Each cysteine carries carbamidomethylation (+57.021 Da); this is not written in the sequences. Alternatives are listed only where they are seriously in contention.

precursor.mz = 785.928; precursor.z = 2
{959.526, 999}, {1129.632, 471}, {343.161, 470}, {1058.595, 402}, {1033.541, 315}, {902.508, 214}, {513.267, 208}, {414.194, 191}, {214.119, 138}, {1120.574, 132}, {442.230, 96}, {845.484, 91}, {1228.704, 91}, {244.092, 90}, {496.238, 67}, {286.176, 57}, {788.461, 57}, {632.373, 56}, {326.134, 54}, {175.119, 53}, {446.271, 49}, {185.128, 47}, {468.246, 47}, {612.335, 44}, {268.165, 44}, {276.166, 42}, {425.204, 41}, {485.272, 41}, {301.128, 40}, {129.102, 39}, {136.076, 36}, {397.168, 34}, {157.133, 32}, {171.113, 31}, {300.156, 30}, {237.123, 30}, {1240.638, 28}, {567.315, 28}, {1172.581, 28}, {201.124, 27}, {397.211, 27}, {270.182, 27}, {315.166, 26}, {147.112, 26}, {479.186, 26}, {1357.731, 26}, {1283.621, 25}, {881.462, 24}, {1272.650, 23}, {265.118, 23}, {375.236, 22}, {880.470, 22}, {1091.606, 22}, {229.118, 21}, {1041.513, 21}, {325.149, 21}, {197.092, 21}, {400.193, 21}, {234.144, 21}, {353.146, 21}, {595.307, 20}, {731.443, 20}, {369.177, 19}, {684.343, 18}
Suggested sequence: VNEVAVGGGGVSVAVTR
How sure: firm
Monoisotopic mass: 1569.8475 Da; Cleavages seen: 14 of 16; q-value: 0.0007; Residues the ladder does not order: V1-N2, S12-V13
Peak annotations: [(171.11, "internal VA"), (175.12, "y1"), (197.09, "b2-NH3"), (201.12, "internal VT"), (214.12, "b2"), (229.12, "internal EV"), (244.09, "internal NE"), (268.17, "internal VSV-H2O"), (270.18, "internal VAV"), (276.17, "y2"), (286.18, "internal VSV"), (300.16, "internal EVA"), (315.17, "a3"), (325.15, "b3-H2O"), (326.13, "b3-NH3"), (343.16, "b3"), (375.24, "y3"), (425.20, "b4-NH3"), (442.23, "b4"), (446.27, "y4"), (485.27, "a5"), (496.24, "b5-NH3"), (513.27, "b5"), (595.31, "b6-NH3"), (612.34, "b6"), (632.37, "y6"), (731.44, "y7"), (788.46, "y8"), (845.48, "y9"), (902.51, "y10"), (959.53, "y11"), (1058.60, "y12"), (1129.63, "y13"), (1228.70, "y14"), (1357.73, "y15")]

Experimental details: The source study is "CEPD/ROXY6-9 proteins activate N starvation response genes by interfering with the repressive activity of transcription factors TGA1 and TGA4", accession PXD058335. The sample was prepared from Arabidopsis thaliana. Sample conditions: strain: Col-0; material: root; treatment: biotin 150 µM, 1 h; extract: streptavidin pull-down of biotinylated proteins. The protein sample was treated with trypsin for digestion. The instrument was Q Exactive HF. Processing: isotope clusters collapsed and converted to charge 1; other peaks left as measured.